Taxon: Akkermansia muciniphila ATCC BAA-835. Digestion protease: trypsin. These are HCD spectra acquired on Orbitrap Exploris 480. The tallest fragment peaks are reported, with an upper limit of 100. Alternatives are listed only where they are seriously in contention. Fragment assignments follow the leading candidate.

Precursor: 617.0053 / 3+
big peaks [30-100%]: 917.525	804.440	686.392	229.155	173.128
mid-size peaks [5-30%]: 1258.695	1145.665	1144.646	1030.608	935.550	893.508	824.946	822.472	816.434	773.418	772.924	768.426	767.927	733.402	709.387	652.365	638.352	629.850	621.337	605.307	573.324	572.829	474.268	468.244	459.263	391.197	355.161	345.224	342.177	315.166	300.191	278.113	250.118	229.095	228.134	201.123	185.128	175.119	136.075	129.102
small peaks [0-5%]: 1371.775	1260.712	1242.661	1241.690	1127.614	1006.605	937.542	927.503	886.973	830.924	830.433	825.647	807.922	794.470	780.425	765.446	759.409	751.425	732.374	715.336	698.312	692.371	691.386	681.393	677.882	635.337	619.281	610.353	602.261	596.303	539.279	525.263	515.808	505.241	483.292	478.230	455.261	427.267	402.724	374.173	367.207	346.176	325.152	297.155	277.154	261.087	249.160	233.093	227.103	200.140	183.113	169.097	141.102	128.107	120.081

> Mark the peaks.
| m/z | ion |
|---|---|
| 175.119 | y1 |
| 345.224 | y3 |
| 474.268 | y4 |
| 605.307 | y5 |
| 733.402 | y6 |
| 367.207 | y6++ |
| 804.440 | y7 |
| 402.724 | y7++ |
| 917.525 | y8 |
| 459.263 | y8++ |
| 1030.608 | y9 |
| 515.808 | y9++ |
| 1144.646 | y10 |
| 572.829 | y10++ |
| 1258.695 | y11 |
| 629.850 | y11++ |
| 1371.775 | y12 |
| 686.392 | y12++ |
| 767.927 | y13++ |
| 824.946 | y14++ |
| 201.123 | b2 |
| 315.166 | b3 |
| 478.230 | b4 |
| 1127.614 | y10-NH3 |
| 621.337 | y11-NH3++ |
| 677.882 | y12-NH3++ |
| 759.409 | y13-NH3++ |
| 816.434 | y14-NH3++ |
| 183.113 | b2-H2O |
| 297.155 | b3-H2O |
| 173.128 | a2 |
| 200.140 | int. AK |
| 228.134 | int. LN |
| 229.095 | int. NN |
| 249.160 | int. YL-CO |
| 250.118 | int. NY-CO |
| 277.154 | int. YL |
| 278.113 | int. NY |
| 342.177 | int. LNN |
| 391.197 | int. LNY |
| 455.261 | int. LNNI |
| 505.241 | int. NYLN |
| 136.075 | immonium Y |
| 768.426 | y13++ 13C |

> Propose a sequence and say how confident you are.
SLNYLNNILAKMEAVR [near certain]
Likely co-fragmented peptide: IALPEQLGIAPL [z=2] - b2 185.128, y2 229.155, y3 300.191, b6 652.365, b7 765.446, b8 822.472, b9 935.550